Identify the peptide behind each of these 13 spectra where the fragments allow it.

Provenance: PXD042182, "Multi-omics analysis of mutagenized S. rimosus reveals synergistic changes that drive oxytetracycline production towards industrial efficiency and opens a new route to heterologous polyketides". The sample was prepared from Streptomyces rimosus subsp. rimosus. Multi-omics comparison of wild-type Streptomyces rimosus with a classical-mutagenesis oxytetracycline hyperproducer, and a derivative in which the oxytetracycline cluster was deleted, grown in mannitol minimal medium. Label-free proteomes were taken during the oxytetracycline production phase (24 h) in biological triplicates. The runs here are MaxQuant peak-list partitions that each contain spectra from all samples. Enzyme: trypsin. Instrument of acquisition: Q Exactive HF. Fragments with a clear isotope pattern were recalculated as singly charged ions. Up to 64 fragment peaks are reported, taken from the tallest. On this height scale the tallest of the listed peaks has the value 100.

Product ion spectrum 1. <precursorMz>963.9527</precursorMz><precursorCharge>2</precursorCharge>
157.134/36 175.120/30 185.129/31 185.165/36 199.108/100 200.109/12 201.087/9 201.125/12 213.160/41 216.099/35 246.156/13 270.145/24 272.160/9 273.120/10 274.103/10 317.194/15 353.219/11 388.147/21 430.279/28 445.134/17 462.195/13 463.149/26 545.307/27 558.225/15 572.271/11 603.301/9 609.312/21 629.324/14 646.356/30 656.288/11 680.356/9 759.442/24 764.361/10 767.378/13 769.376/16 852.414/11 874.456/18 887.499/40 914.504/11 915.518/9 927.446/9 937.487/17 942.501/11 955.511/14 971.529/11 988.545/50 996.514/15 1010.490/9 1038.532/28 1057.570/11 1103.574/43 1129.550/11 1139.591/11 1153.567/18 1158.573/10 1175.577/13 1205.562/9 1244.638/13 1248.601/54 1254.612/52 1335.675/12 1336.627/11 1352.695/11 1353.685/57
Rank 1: TGDLGFC(cam)SVDGTLHYAGR picked at isotope +1
P(correct): 35%
Also possible: MEFNDMDRVTGAELAAR picked at isotope +1, 15%
More than one peptide fits the precursor and some of the fragments.
Neutral mass: 1925.891 Da (M+1 peak)
Ions assigned (first sequence): 175.120 y1 | 874.456 y8 | 1175.577 y11 | 274.103 b3 | 1158.573 y11-NH3 | 603.301 y5

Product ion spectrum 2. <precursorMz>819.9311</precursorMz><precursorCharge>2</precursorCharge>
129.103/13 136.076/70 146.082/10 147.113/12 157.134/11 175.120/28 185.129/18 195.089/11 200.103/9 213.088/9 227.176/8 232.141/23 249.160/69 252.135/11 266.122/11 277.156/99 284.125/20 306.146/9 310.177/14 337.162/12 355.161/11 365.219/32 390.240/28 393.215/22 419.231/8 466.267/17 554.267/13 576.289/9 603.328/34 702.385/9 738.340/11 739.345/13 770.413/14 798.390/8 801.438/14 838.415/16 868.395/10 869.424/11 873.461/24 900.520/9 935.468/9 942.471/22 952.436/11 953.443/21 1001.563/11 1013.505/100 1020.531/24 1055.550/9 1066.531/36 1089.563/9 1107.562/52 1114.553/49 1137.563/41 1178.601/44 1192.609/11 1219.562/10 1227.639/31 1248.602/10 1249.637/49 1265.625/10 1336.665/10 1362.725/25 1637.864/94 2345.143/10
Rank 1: YLLAASFGNVHGVYK
P(correct): 90%
Also possible: none
Mass error: -5.4 ppm; Cleavages seen: 10 of 14; Neutral mass: 1637.848 Da
Ions assigned: 277.156 b2 | 136.076 Y immonium | 249.160 a2 | 1107.562 y10 | 1249.637 y12 | 1178.601 y11 | 603.328 y5 | 390.240 b3 | 1362.725 y13 | 873.461 y8 | 1020.531 y9 | 466.267 y4 | 310.177 y2 | 129.103 y1-H2O | 147.113 y1 | 306.146 internal ASF

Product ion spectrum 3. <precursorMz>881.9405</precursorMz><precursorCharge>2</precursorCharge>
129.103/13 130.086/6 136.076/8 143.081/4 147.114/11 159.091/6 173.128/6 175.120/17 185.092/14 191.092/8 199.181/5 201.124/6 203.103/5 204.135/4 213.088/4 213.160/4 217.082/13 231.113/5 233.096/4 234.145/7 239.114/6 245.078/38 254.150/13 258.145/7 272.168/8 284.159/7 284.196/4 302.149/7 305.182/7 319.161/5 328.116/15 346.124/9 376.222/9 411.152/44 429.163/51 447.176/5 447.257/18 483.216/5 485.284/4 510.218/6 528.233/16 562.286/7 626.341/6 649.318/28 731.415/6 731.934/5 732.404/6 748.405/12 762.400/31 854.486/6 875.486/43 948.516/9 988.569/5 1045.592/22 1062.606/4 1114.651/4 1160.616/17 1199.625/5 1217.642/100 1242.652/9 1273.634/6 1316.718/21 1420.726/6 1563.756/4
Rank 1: DETTVGDGIILSDAAASK
P(correct): 99%
Also possible: none
Mass error: +1.8 ppm; Cleavages seen: 16 of 17; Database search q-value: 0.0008; Neutral mass: 1761.866 Da
Ions assigned: 1217.642 y13 | 429.163 b4-H2O | 875.486 y9 | 245.078 b2 | 762.400 y8 | 649.318 y7 | 1045.592 y11 | 1316.718 y14 | 447.257 y5 | 1160.616 y12 | 528.233 b5-H2O | 328.116 b3-H2O | 185.092 internal TT-H2O | 129.103 y1-H2O | 217.082 a2 | 147.114 y1 | 346.124 b3 | 376.222 y4 | 305.182 y3 | 234.145 y2 | 562.286 y6 | 258.145 internal TVG | 201.124 internal TV | 130.086 y1-NH3 | 173.128 internal TV-CO | 203.103 internal TT | 988.569 y10 | 1199.625 y13-H2O | 447.176 b4 | 284.196 internal GII | 143.081 internal AA

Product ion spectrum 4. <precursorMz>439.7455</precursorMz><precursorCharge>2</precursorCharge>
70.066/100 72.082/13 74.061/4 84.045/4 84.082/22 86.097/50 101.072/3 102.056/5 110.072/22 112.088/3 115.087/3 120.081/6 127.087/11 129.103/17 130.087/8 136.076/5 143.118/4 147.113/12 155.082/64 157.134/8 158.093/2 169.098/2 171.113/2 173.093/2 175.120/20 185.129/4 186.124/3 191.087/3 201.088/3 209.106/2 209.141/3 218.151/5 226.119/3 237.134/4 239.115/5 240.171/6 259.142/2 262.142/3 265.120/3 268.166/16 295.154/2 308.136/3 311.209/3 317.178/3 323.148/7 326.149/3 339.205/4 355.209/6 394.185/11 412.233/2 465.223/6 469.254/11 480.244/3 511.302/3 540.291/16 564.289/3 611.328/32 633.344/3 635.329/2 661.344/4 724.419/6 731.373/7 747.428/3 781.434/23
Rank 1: PGIAAGGHAK
P(correct): 99%
Also possible: none
Mass error: -0.6 ppm; Cleavages seen: 9 of 9; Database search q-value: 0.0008; Neutral mass: 877.476 Da
Ions assigned: 70.066 P immonium | 155.082 b2 | 86.097 L/I immonium | 611.328 y7 | 781.434 y9 | 110.072 H immonium | 84.082 K-NH3 immonium | 129.103 y1-H2O | 540.291 y6 | 268.166 b3 | 147.113 y1 | 127.087 a2 | 469.254 y5 | 130.087 y1-NH3 | 157.134 internal IA-CO | 323.148 internal AGGH | 240.171 a3 | 724.419 y8 | 355.209 y3 | 218.151 y2 | 143.118 internal GI-CO | 661.344 b8 | 185.129 internal IA | 339.205 b4 | 311.209 a4 | 209.106 internal HA | 412.233 y4 | 171.113 internal GI

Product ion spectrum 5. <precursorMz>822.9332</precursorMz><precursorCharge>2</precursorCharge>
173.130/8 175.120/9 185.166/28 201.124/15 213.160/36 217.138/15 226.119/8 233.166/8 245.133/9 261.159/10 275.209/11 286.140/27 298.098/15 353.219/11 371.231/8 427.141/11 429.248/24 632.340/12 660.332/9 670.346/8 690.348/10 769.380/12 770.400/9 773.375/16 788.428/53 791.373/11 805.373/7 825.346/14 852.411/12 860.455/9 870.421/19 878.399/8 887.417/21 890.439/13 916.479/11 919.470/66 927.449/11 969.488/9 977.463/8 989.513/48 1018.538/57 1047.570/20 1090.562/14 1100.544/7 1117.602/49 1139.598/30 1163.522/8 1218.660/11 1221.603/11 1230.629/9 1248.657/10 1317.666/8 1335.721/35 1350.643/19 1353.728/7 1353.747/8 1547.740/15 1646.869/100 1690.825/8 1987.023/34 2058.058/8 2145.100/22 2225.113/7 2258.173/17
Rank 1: unknown
Neutral mass: 1643.852 Da

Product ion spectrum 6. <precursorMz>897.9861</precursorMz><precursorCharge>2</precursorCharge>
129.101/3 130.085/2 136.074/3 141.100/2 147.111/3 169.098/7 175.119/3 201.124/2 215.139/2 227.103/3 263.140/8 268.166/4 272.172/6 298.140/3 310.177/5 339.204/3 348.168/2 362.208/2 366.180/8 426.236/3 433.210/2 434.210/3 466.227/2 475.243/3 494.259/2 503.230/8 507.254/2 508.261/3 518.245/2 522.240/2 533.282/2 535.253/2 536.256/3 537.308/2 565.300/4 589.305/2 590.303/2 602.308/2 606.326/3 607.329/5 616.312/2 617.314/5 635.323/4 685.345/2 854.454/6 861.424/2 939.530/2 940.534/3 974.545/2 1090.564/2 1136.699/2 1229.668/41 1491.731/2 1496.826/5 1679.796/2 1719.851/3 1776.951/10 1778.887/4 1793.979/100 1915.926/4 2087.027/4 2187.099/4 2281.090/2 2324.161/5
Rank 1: APEPAVPSAGLVWTVSGR picked at isotope +1
P(correct): 45%
Also possible: none
Neutral mass: 1793.958 Da (M+1 peak)
Ions assigned: 1229.668 y12 | 169.098 b2 | 1496.826 y15 | 565.300 b6 | 268.166 internal PAV | 175.119 y1 | 606.326 y12-H2O²⁺ | 298.140 b3 | 426.236 internal PSAGL | 466.227 b5 | 537.308 a6 | 141.100 a2 | 494.259 internal PEPAV | 974.545 y9

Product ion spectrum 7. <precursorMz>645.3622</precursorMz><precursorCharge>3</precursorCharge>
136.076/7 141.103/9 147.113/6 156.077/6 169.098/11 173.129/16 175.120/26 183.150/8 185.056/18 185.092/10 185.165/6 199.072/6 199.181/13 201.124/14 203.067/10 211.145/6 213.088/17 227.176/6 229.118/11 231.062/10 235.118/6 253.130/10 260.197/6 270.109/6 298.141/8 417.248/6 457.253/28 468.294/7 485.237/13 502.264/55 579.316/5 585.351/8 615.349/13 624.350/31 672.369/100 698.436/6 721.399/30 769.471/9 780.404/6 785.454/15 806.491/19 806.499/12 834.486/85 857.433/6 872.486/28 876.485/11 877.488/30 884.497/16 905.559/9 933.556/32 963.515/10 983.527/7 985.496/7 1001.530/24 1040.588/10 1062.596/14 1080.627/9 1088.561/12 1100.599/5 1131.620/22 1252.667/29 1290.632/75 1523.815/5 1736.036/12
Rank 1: VGVRPDPLVESLGLPTER
P(correct): 99%
Also possible: none
Mass error: +0.8 ppm; Cleavages seen: 10 of 17; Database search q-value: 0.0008; Neutral mass: 1933.065 Da
Ions assigned: 672.369 y6 | 834.486 b8 | 502.264 y4 | 933.556 b9 | 624.350 b6 | 721.399 b7 | 872.486 y8 | 175.120 y1 | 1001.530 y9 | 1131.620 b11-H2O | 806.491 a8 | 213.088 internal PD | 173.129 internal SL-CO | 785.454 y7 | 1062.596 b10 | 201.124 internal SL | 485.237 y4-NH3 | 615.349 y5 | 229.118 internal VE | 185.092 internal PD-CO | 905.559 a9 | 183.150 internal PL-CO | 983.527 y9-H2O | 211.145 internal PL | 1100.599 y10

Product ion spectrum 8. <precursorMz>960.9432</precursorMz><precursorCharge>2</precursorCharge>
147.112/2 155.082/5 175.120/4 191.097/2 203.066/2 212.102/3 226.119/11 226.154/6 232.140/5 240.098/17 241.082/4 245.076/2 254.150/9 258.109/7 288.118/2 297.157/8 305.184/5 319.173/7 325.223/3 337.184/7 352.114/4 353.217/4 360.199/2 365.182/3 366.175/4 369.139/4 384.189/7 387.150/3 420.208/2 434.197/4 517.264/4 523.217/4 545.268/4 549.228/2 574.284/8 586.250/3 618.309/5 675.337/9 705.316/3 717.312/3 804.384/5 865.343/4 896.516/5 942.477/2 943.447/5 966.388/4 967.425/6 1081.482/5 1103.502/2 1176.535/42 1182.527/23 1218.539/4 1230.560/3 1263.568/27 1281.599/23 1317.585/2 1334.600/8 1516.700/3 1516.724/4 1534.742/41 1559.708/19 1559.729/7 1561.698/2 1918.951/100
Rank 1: EQEPGVVTNYETGPN(deam)GTK
P(correct): 99%
Also possible: none
Mass error: -1.6 ppm; Cleavages seen: 13 of 17; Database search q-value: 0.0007; Neutral mass: 1919.872 Da
Ions assigned: 1534.742 y15 | 1263.568 y12-H2O | 1281.599 y12 | 1182.527 y11 | 240.098 b2-H2O | 675.337 y7 | 254.150 internal PGV | 574.284 y6 | 258.109 b2 | 967.425 y9 | 305.184 y3 | 1081.482 y10 | 804.384 y8 | 517.264 y5 | 523.217 b5-H2O | 241.082 b2-NH3 | 1516.724 y15-H2O | 369.139 b3-H2O | 353.217 internal PGVV | 387.150 b3 | 420.208 y4 | 147.112 y1 | 288.118 internal ETG

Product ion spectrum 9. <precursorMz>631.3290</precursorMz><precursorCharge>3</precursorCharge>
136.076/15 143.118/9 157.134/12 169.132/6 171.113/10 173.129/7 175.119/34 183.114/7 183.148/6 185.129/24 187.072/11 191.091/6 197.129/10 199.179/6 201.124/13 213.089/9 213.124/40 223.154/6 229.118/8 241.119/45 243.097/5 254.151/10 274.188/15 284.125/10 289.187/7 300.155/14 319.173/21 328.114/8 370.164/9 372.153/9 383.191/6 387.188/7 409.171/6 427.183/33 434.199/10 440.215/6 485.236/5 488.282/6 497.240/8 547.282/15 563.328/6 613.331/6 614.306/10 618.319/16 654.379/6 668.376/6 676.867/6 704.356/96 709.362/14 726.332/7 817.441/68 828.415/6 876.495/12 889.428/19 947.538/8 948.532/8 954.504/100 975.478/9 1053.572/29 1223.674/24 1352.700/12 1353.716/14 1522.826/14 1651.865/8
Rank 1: (+26)-VDEGIEGLVHISELAER
P(correct): 85%
Also possible: none
Mass error: -1.9 ppm; Cleavages seen: 12 of 16; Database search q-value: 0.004; Neutral mass: 1890.965 Da
Ions assigned: 954.504 y8 | 704.356 y6 | 817.441 y7 | 241.119 b2 | 213.124 a2 | 175.119 y1 | 427.183 b4 | 1053.572 y9 | 1223.674 y11 | 185.129 internal LA | 300.155 internal EGI | 1522.826 y14 | 201.124 internal IS | 157.134 internal LA-CO | 187.072 internal EG | 171.113 internal GI | 143.118 internal GI-CO | 370.164 b3 | 1651.865 y15 | 173.129 internal IS-CO | 726.332 b7 | 183.114 internal IS-H2O | 676.867 y12²⁺ | 409.171 b4-H2O | 488.282 y4

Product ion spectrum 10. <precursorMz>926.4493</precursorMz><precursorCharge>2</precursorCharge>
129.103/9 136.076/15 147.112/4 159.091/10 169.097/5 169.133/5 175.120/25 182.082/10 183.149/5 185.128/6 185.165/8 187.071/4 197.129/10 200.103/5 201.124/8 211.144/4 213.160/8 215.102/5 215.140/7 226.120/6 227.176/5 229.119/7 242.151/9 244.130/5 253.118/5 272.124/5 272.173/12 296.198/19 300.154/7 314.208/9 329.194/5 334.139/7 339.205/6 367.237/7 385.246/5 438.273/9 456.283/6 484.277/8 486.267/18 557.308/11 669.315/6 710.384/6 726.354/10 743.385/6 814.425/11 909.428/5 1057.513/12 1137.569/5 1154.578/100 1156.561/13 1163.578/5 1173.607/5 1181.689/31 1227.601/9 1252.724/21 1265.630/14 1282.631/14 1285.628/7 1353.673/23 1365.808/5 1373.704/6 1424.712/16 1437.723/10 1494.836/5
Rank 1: IVDGVVTEEDVEVVDAY picked at isotope +1
P(correct): 90%
Also possible: none
Cleavages seen: 8 of 16; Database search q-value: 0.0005; Neutral mass: 1850.884 Da (M+1 peak)
Ions assigned: 136.076 Y immonium | 1156.561 b11 | 1057.513 b10 | 182.082 y1 | 484.277 b5 | 185.165 a2 | 213.160 b2 | 1285.628 b12 | 456.283 a5 | 909.428 y8 | 253.118 y2

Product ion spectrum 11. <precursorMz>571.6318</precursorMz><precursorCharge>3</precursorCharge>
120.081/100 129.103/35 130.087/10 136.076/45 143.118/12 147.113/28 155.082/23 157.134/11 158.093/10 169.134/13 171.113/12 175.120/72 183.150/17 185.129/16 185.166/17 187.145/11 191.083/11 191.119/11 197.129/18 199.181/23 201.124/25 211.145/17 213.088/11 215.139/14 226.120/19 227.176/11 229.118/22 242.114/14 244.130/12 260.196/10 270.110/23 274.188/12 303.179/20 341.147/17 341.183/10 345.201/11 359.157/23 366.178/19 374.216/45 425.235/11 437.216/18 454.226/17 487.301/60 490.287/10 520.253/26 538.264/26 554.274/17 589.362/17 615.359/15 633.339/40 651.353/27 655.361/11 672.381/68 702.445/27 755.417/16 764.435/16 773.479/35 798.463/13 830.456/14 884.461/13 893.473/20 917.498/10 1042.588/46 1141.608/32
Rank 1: DLHATILEM(ox)GQLAQR picked at isotope +1
P(correct): 99%
Also possible: none
Cleavages seen: 13 of 14; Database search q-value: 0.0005; Neutral mass: 1711.874 Da (M+1 peak)
Ions assigned: 175.120 y1 | 672.381 y6 | 487.301 y4 | 374.216 y3 | 633.339 b6-H2O | 651.353 b6 | 538.264 b5 | 520.253 b5-H2O | 201.124 a2 | 229.118 b2 | 303.179 y2 | 893.473 b8 | 366.178 b3 | 437.216 b4 | 764.435 b7 | 755.417 y7-CH4SO | 615.359 y5 | 884.461 y8-CH4SO | 655.361 y6-NH3 | 158.093 y1-NH3

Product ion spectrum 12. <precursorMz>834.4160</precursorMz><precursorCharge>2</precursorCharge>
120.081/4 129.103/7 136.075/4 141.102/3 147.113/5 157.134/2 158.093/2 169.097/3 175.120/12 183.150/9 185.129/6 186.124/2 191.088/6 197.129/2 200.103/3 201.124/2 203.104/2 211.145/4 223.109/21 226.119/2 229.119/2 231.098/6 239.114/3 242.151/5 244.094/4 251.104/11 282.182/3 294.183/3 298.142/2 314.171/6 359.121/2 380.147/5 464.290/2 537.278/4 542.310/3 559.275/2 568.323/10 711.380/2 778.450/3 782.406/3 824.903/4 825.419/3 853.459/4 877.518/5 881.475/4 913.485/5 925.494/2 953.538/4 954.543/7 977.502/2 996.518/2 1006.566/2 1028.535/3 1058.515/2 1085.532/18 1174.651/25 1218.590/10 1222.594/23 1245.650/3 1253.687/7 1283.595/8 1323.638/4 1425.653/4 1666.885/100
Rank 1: SYENPAEVEK(cam)AVFK
P(correct): 50%
Also possible: SYENPAEVE(cam)KAVFK, 25%
The peaks do not settle the modification site.
Neutral mass: 1666.817 Da
Ions assigned (first sequence): 1174.651 y10 | 223.109 a2 | 251.104 b2 | 129.103 y1-H2O | 380.147 b3 | 877.518 y7 | 147.113 y1 | 120.081 F immonium | 136.075 Y immonium | 294.183 y2 | 778.450 y6 | 825.419 precursor-H2O²⁺ | 464.290 y4 | 1006.566 y8 | 298.142 internal PAE

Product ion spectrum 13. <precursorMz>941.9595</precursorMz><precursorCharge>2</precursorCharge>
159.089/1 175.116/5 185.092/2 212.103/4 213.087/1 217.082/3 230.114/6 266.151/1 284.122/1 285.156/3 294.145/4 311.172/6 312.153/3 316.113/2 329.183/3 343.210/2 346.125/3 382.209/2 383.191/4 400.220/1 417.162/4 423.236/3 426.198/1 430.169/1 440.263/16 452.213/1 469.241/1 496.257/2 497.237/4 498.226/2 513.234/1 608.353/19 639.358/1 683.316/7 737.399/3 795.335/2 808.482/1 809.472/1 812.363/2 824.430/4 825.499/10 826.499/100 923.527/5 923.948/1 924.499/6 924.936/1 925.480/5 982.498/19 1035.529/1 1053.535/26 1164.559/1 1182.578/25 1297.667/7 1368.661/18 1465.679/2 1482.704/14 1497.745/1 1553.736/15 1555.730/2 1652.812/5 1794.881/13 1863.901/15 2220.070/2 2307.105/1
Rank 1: QTVANWEAGTSEPAPPAR picked at isotope +1
P(correct): 99%
Also possible: none
Cleavages seen: 13 of 17; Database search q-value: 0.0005; Neutral mass: 1881.904 Da (M+1 peak)
Ions assigned: 1053.535 y11 | 1182.578 y12 | 608.353 y6 | 982.498 y10 | 1368.661 y13 | 440.263 y4 | 1553.736 y15 | 1482.704 y14 | 683.316 b6-NH3 | 230.114 b2 | 311.172 b3-H2O | 925.480 y9 | 1652.812 y16 | 212.103 b2-H2O | 497.237 b5-NH3 | 824.430 y8 | 383.191 b4-NH3 | 312.153 b3-NH3 | 423.236 y4-NH3 | 217.082 internal SE | 329.183 b3 | 285.156 internal VAN | 737.399 y7 | 812.363 b7-NH3 | 382.209 b4-H2O | 496.257 b5-H2O | 1465.679 y14-NH3 | 343.210 y3 | 400.220 b4 | 266.151 internal PAP | 1164.559 y12-H2O | 159.089 W immonium | 213.087 b2-NH3 | 1035.529 y11-H2O